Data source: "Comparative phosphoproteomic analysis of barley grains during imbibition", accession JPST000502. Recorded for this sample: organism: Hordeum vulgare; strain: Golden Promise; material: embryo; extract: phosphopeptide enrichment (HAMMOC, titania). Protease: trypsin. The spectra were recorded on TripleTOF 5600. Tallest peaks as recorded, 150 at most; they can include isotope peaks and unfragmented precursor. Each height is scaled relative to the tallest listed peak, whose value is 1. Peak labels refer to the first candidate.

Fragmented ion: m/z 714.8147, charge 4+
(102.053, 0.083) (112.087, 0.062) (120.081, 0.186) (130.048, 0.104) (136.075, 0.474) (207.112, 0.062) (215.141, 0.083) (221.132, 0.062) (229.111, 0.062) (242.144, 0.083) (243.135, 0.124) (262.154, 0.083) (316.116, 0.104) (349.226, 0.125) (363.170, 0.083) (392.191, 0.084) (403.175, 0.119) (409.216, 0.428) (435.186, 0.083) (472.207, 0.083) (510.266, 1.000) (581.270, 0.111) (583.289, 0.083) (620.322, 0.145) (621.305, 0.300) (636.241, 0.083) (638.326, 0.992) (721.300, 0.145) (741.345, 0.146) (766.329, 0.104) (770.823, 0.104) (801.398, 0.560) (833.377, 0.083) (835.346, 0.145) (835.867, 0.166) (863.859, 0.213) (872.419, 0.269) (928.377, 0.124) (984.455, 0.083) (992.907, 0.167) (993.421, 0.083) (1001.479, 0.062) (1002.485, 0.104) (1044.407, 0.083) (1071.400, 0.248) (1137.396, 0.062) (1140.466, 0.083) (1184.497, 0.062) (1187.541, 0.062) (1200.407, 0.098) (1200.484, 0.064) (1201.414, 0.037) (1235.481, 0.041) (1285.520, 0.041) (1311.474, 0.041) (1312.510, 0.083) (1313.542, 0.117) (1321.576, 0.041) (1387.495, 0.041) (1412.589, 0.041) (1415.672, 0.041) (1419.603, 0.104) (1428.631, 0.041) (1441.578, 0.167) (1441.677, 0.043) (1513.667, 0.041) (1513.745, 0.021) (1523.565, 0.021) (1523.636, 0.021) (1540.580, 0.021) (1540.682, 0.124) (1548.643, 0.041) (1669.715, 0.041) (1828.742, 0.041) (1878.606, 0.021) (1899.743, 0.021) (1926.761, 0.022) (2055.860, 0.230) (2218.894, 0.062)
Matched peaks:
* 262.154 = y2
* 409.216 = y3
* 510.266 = y4
* 638.326 = y5
* 801.398 = y6
* 872.419 = y7
* 1001.479 = y8
* 1187.541 = y10
* 1415.672 = y12
* 403.175 = b3
* 1071.400 = b6
* 1313.542 = b8
* 1441.578 = b9
* 721.300 = b9²⁺
* 1540.682 = b10
* 770.823 = b10²⁺
* 1669.715 = b11
* 835.346 = b11²⁺
* 863.859 = b12²⁺
* 928.377 = b13²⁺
* 992.907 = b14²⁺
* 2055.860 = b15
* 2218.894 = b16
* 392.191 = y3-NH3
* 620.322 = y5-H2O
* 621.305 = y5-NH3
* 984.455 = y8-NH3
* 1523.636 = b10-NH3
* 215.141 = int(LE-CO)
* 243.135 = int(LE)
* 316.116 = int(EGE)
* 112.087 = imm. R-NH3
* 120.081 = imm. F
* 136.075 = imm. Y
Possible identities:
  MDRC(gsh)FLELQVEGEEAYQTFSR - 85%
  something unlisted - 15%
PTMs: glutathionylation on C4
Molecular formula: C120H182N32O43S3
Mass error: +3.4 ppm
Matched intensity: 70%
Bond coverage: 14 of 20
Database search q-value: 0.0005
Observed mass: 2855.230 Da
Stretches of unproven order: M1-R3, C4-L6, E7-L8, S20-R21